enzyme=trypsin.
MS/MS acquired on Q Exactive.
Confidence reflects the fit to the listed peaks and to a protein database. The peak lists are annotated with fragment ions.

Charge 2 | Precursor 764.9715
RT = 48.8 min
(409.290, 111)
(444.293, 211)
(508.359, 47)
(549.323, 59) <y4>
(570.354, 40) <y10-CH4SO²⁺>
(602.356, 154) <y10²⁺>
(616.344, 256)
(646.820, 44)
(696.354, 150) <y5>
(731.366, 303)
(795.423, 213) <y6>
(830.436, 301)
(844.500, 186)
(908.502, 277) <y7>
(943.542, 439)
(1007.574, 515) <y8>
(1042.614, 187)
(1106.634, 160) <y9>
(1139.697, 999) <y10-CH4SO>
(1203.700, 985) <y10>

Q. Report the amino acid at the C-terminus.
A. R = arginine.

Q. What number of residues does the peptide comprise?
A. The peptide has 13 residues.

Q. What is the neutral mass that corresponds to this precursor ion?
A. (m/z − 1.00728) × 2 = 1527.928 Da.

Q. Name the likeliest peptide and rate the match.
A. LLVPVVLVM(+15.99)IFNR - 99%

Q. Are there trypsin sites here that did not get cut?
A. Count: 0.

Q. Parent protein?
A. Protein CONSERVED ONLY IN THE GREEN LINEAGE 160, chloroplastic (CGL160, O82279), residues 281 to 293 (other genes whose proteins hold it: 1).

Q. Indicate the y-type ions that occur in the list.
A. y4, y5, y6, y7, y8, y9 and y10.

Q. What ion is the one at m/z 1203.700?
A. What appears at m/z 1203.700 is y10, namely the last 10 residues (PVVLVMIFNR), charge 1+.